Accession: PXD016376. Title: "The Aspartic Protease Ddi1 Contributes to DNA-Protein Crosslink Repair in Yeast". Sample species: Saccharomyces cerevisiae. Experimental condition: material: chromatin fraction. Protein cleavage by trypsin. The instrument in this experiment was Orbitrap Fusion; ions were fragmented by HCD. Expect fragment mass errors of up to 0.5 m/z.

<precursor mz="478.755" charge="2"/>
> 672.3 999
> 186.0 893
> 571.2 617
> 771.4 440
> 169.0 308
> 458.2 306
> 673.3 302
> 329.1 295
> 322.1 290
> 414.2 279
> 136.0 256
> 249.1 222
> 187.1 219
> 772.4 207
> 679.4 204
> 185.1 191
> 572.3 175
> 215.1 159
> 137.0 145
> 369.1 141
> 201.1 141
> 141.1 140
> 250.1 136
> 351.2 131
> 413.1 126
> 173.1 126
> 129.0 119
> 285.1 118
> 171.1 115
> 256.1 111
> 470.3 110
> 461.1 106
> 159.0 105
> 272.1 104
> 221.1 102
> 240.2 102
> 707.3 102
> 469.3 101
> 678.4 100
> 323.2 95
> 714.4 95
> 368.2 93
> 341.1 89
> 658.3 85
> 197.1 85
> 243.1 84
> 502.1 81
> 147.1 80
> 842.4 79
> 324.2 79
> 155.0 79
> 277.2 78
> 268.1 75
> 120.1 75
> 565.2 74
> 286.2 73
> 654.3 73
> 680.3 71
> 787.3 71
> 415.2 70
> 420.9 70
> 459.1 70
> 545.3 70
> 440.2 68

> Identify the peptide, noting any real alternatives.
ANVTIEGSR[+10.0083], probability 99%

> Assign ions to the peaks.
mz,ion
169.0,b2-NH3+
185.1,y1+
186.0,b2+
268.1,b3-NH3+
272.1,y2+
277.2,y5-H2O++
285.1,b3+
329.1,y3+
368.2,b4-H2O+
369.1,b4-NH3+
440.2,y4-H2O+
458.2,y4+
459.1,y4+ M+1
571.2,y5+
572.3,y5+ M+1
654.3,y6-H2O+
672.3,y6+
673.3,y6+ M+1
771.4,y7+

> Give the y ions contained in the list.
y1, y2, y3, y4, y5, y6 and y7.

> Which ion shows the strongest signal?
m/z 672.3, ion y6+, the last 6 residues (TIEGSR), charge 1+.

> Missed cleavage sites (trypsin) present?
None present.